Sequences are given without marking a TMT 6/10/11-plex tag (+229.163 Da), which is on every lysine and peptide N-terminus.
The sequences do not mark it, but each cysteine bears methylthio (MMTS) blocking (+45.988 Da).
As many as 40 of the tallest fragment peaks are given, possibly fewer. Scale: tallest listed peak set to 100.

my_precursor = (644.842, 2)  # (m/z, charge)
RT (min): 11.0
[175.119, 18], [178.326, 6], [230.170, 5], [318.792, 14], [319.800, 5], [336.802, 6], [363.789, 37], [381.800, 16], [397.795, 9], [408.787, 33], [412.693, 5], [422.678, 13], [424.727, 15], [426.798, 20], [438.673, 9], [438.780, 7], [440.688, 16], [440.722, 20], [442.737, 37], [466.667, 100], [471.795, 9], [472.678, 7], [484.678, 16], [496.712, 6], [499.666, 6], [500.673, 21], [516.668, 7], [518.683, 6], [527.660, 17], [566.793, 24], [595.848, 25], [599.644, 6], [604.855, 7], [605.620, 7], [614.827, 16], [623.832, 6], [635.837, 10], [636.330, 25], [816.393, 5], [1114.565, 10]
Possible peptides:
1. EAEQEAARR (probable, 90%)
Intensity explained: 12%; Cleavages seen: 2 of 8; Protein: Plectin (Plec, Q9QXS1); Position in protein: 2286-2294
Identified fragments: 175.119 -> y1+, 816.393 -> b5+, 1114.565 -> b8+, 635.837 -> parent-H2O++, 636.330 -> parent-NH3++, 230.170 -> whole tag

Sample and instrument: Sample from Mus musculus. Conditions of this sample: strain: C57BL/6J; material: quadriceps muscle; extract: TiO2 phosphopeptide enrichment (acetyl-lysine flow-through); sex: male; mixed groups: young, aged, aged + Corylin, pooled reference. The proteins had been digested by trypsin. These spectra were measured on Orbitrap Fusion Lumos.